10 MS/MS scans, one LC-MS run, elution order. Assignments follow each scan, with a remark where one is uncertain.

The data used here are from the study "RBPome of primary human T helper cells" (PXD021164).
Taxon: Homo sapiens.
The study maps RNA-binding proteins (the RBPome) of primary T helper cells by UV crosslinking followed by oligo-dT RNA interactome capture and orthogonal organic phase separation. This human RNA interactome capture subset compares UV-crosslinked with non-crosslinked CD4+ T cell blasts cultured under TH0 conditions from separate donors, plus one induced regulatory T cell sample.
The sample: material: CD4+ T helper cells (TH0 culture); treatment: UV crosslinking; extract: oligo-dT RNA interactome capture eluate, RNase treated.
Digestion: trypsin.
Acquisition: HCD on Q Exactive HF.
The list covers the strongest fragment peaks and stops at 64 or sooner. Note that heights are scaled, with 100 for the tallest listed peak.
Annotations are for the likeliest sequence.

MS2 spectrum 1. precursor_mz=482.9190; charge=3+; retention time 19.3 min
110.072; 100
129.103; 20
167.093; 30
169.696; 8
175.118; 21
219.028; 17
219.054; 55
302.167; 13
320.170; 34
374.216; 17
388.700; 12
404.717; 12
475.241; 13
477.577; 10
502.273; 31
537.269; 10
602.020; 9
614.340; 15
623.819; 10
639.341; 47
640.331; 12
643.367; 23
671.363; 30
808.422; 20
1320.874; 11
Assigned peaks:
y1 175.12
y3 374.22
y4 502.27
y5 639.34
y5 2+ 320.17
y6 2+ 388.70
b4 475.24
b6 671.36
b7 808.42
b7 2+ 404.72
b9 2+ 537.27
a6 643.37
H immonium 110.07
Best match: (+57.02)-RFGGPVHHQAQR (confidence 70%)

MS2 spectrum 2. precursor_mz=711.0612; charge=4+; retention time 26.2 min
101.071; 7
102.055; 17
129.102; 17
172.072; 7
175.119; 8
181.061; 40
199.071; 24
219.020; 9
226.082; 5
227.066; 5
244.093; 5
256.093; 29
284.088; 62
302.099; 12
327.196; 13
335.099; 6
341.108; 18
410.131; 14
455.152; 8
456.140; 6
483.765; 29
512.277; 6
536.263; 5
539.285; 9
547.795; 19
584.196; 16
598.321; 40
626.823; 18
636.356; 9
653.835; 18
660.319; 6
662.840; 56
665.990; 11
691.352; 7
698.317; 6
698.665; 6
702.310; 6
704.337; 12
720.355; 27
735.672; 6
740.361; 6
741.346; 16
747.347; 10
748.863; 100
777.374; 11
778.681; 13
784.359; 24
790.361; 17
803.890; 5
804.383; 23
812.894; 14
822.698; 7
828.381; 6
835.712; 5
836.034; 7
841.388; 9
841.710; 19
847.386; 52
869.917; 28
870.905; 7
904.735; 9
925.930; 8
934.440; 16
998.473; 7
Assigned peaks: none made
Best match: not identified

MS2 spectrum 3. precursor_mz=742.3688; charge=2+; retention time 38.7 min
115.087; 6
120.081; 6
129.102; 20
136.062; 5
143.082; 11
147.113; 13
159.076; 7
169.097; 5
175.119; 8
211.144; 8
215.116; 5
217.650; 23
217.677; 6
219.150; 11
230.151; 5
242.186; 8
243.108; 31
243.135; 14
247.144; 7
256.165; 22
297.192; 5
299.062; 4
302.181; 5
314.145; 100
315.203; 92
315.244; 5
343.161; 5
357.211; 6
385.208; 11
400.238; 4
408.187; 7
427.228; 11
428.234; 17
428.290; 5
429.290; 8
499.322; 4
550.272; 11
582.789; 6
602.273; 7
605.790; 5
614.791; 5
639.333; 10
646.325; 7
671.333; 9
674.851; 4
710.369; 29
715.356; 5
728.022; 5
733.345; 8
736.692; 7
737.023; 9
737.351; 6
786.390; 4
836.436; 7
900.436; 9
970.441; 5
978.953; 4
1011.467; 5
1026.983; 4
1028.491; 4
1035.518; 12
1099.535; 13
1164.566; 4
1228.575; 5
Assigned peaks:
y1 147.11
y4 602.27
y5 715.36
y6 786.39
y7 900.44
y8 1028.49
y9 1099.54
y9 2+ 550.27
y10 1228.58
y10 2+ 614.79
y11 2+ 671.33
b2 143.08
b3 256.17
b4 385.21
y1-H2O 129.10
y2-CH4SO 230.15
y7-CH4SO 836.44
y8-NH3 1011.47
y10-CH4SO 2+ 582.79
y10-H2O 2+ 605.79
y11-CH4SO 2+ 639.33
a2 115.09
a4 357.21
precursor-CH4SO 2+ 710.37
int(AQN) 314.15
int(QNAL) 427.23
Best match: AALEAQNALH(+57.02)NM(+15.99)K (confidence 75%)

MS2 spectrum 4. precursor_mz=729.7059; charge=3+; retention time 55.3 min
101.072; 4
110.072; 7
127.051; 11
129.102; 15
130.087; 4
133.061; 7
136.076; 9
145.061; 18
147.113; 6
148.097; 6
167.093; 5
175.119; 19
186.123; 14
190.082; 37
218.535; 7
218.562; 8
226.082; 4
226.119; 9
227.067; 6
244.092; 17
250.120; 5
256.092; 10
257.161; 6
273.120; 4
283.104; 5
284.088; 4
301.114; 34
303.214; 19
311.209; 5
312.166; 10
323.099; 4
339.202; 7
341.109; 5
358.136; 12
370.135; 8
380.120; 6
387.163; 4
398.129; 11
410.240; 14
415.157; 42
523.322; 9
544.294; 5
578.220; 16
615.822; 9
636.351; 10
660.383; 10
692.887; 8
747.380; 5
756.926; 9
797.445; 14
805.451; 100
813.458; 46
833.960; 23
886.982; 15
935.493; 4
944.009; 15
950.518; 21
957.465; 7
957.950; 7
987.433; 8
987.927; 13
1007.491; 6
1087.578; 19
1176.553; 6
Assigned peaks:
y1 175.12
y2 303.21
y7 813.46
y8 950.52
y9 1087.58
y9 2+ 544.29
y11 2+ 636.35
y14 2+ 756.93
y15 2+ 805.45
y16 2+ 886.98
y17 2+ 944.01
b2 301.11
b3 415.16
b4 578.22
y17-NH3 2+ 935.49
b2-H2O 283.10
b2-NH3 284.09
b3-NH3 398.13
a1 145.06
a2 273.12
a3 387.16
int(PGA) 226.12
int(PGAI) 339.20
int(PGAIA) 410.24
int(PGAIAI) 523.32
Q immonium 101.07
H immonium 110.07
Y immonium 136.08
Best match: (+57.02)-DQNYPGAIAIHHPNVAEKR (confidence 40%); or D(+57.02)QNYPGAIAIHHPNVAEKR (confidence 30%)

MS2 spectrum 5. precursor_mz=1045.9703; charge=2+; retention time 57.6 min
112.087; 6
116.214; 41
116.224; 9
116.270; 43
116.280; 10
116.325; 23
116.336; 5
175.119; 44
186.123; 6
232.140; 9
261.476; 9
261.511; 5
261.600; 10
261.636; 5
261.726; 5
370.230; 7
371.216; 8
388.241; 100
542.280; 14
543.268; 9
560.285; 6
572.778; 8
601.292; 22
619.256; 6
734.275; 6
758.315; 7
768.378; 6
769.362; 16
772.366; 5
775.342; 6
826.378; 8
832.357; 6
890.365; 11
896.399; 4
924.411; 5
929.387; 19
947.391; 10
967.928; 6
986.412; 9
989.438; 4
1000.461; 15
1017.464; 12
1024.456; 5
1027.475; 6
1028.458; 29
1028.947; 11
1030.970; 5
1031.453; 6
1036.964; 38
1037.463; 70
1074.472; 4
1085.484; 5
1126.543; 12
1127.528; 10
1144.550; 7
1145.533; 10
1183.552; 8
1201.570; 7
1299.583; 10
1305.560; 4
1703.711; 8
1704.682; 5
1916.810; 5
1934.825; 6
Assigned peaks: none made
Best match: no reliable match

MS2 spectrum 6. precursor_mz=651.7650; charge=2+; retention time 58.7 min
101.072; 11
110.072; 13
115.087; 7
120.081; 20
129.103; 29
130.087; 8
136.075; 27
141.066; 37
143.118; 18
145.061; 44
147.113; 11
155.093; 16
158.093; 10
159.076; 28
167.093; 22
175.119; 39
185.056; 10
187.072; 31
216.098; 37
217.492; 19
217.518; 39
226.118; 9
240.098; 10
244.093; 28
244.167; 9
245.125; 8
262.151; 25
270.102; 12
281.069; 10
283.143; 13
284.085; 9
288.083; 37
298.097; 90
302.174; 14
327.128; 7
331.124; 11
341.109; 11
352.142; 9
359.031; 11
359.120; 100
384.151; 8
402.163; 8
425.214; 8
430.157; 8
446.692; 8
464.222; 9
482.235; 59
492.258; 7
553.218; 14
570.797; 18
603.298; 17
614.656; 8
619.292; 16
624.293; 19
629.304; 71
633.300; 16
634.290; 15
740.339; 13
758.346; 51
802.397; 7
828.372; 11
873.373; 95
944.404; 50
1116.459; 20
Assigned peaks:
y1 175.12
y2 262.15
y3 425.21
y4 482.24
y5 629.30
y6 758.35
y7 873.37
y8 944.40
y9 1116.46
b2 187.07
b3 359.12
b4 430.16
y1-NH3 158.09
y2-NH3 245.13
y4-H2O 464.22
y6-H2O 740.34
b3-H2O 341.11
a2 159.08
a3 331.12
a4 402.16
int(D(+57.02)A-CO) 216.10
int(D(+57.02)A) 244.09
int(DD(+57.02)) 288.08
F immonium 120.08
Y immonium 136.08
Best match: ADD(+57.02)ADEFGYSR (confidence 60%); or (+57.02)-ADDADEFGYSR (confidence 10%)

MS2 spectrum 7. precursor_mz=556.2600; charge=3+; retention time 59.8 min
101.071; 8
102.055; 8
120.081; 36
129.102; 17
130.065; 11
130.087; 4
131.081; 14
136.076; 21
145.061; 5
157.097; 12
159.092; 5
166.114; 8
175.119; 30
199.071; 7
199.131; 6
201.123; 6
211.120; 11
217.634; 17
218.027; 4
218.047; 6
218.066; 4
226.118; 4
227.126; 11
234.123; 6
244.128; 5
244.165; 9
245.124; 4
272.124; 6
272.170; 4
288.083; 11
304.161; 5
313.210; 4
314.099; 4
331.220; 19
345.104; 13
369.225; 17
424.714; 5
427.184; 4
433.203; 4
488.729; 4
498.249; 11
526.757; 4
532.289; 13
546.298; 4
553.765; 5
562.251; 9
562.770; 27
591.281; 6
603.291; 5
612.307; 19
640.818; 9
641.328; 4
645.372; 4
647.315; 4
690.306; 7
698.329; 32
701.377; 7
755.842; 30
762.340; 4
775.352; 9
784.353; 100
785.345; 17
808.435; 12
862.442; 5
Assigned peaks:
y1 175.12
y2 331.22
y2 2+ 166.11
y7 2+ 424.71
y8 2+ 498.25
y9 2+ 562.77
y10 2+ 612.31
y11 2+ 698.33
y12 2+ 755.84
y13 2+ 784.35
b2 157.10
b3 272.12
y2-H2O 313.21
y5-NH3 603.29
y9-H2O 2+ 553.77
y13-H2O 2+ 775.35
a2 129.10
a3 244.13
int(DD(+57.02)) 288.08
int(GDD(+57.02)) 345.10
E immonium 102.06
F immonium 120.08
Best match: VGDD(+57.02)VEFEVSSDRR (confidence 50%); or VGDDVE(+57.02)FEVSSDRR (confidence 20%)

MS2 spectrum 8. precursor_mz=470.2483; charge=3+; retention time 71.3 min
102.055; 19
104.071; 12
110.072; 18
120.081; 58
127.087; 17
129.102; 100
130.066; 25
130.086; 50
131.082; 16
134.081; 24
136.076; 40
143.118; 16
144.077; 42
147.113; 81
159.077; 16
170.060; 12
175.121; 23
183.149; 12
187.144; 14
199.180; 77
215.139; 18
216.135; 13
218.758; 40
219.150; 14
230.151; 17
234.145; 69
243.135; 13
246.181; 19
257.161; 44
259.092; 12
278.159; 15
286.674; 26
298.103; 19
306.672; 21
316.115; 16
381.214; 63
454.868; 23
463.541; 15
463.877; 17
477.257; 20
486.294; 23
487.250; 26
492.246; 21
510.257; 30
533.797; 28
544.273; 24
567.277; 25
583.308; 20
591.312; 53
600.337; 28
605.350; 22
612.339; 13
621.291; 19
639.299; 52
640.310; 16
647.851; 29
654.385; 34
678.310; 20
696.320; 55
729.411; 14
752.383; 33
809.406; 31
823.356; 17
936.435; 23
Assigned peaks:
y1 147.11
y2 234.15
y3 381.21
y4 510.26
y5 696.32
y6 809.41
b2 230.15
b4 487.25
b5 600.34
y1-H2O 129.10
y1-NH3 130.09
y2-H2O 216.14
y4-H2O 492.25
y5-H2O 678.31
b5-NH3 583.31
E immonium 102.06
F immonium 120.08
Best match: TKEQILE(+57.02)EFSK (confidence 65%); or TKEQILEE(+57.02)FSK (confidence 5%)

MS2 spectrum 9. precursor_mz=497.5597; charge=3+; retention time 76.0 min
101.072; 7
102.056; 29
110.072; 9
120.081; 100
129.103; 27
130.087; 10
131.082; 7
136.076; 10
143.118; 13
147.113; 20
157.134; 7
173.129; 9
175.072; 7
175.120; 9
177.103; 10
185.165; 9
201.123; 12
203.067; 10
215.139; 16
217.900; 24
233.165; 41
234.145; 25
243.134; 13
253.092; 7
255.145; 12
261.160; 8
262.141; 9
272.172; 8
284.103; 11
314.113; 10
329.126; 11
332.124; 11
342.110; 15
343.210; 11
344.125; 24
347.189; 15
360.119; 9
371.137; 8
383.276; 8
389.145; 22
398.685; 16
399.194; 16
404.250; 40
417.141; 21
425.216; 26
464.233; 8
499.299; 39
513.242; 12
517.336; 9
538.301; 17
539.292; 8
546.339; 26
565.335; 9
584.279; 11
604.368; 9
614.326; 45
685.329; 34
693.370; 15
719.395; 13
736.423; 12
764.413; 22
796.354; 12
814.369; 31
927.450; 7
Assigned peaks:
y1 147.11
y2 262.14
y3 399.19
y4 513.24
y5 584.28
y6 685.33
y7 814.37
y8 927.45
y8 2+ 464.23
b3 360.12
b4 417.14
y1-H2O 129.10
y1-NH3 130.09
y7-H2O 796.35
y7-H2O 2+ 398.69
b3-H2O 342.11
a3 332.12
a4 389.15
E immonium 102.06
H immonium 110.07
F immonium 120.08
Best match: DN(-17.03)FGFIETANHDK (confidence 40%)

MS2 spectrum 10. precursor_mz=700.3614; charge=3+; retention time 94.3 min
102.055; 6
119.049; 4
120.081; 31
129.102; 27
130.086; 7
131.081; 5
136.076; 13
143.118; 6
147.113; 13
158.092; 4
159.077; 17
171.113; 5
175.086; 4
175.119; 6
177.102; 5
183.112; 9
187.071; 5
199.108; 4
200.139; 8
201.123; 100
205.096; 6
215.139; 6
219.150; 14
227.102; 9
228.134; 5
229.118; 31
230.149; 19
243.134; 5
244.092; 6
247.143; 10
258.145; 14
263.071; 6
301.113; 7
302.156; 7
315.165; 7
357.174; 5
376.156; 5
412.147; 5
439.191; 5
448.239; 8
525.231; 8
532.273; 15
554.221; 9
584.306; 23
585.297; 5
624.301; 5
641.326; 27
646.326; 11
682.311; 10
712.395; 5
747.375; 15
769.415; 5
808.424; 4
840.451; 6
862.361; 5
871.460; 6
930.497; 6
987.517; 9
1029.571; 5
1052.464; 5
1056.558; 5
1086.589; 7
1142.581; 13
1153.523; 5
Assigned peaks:
y1 147.11
y5 641.33
y6 769.42
y7 840.45
y8 987.52
y9 1086.59
y15 2+ 871.46
b2 229.12
y1-H2O 129.10
y1-NH3 130.09
y2-NH3 258.15
y5-NH3 624.30
y12-H2O 2+ 712.40
a2 201.12
int(GEN) 301.11
int(ENI) 357.17
E immonium 102.06
F immonium 120.08
Best match: DLEGENIEIVFAKPPD(+57.02)QK (confidence 30%)